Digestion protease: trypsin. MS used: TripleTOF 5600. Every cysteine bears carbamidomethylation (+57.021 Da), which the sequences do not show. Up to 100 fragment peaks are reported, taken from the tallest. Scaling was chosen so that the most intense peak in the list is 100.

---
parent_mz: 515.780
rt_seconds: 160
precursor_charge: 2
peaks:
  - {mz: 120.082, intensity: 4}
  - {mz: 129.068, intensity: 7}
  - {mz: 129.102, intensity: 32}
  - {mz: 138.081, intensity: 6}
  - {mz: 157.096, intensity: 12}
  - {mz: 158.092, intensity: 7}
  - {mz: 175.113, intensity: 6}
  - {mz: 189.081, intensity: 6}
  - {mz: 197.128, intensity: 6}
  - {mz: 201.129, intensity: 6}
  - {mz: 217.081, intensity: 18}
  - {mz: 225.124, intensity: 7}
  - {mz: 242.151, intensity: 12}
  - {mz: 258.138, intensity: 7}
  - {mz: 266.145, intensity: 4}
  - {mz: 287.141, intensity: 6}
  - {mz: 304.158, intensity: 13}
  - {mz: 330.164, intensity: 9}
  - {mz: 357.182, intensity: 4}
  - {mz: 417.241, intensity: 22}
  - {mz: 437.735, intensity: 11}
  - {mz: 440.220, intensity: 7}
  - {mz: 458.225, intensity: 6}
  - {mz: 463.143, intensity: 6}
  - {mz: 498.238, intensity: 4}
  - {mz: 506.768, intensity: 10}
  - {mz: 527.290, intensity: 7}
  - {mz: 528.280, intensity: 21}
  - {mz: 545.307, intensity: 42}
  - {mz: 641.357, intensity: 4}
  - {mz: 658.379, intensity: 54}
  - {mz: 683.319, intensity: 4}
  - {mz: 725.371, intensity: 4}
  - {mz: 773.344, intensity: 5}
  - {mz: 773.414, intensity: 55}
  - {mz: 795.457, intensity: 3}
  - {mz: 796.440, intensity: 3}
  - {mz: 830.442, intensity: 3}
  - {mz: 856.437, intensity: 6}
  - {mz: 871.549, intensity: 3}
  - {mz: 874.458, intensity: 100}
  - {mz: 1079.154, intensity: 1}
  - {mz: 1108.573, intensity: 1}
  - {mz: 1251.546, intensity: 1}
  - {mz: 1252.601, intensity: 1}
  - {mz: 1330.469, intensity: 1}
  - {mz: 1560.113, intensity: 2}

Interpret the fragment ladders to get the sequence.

Neutral mass 1029.545 Da (precursor m/z 515.780, 2+).

y series read C-terminus first; origin at water plus a proton (19.018):
y2 304.158: +285.140 = tentatively E + R, or V + W, order unknown
y3 417.241: +113.083 = L/I
y4 545.307: +128.066 = Q
y5 658.379: +113.072 = L/I
y6 773.414: +115.035 = D
y7 874.458: +101.044 = T
Step from the last y ion to MH+: 156.09 = tentatively R, or G + V, order unknown

Series: b; read from: N-terminus; start: a proton (1.007):
b 157.096: +156.089 = tentatively R, or G + V, order unknown
b 856.437: +699.341 = a gap of unknown composition
Step from the last b ion to MH+ less water: 156.11 = R

Between the cleavages of b 856.437 and y 304.158, by the precursor mass: 129.04 = E

Putting the steps together: [156.089]TDLQLER. This is not a full sequence. L is written for L/I.

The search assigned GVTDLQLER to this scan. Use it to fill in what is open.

GV accounts for the 156.089 gap (calc. 156.090).
Peptide mass: 1029.545 Da (calculated).

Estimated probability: 0.99
Fragment assignments: 304.158 -> y2, 417.241 -> y3, 545.307 -> y4, 658.379 -> y5, 773.414 -> y6, 874.458 -> y7, 437.735 -> y7++, 157.096 -> b2, 856.437 -> b8, 158.092 -> y1-NH3, 527.290 -> y4-H2O, 528.280 -> y4-NH3, 641.357 -> y5-NH3, 129.102 -> a2, 506.768 -> parent-H2O++, 217.081 -> internal TD, 330.164 -> internal TDL, 458.225 -> internal TDLQ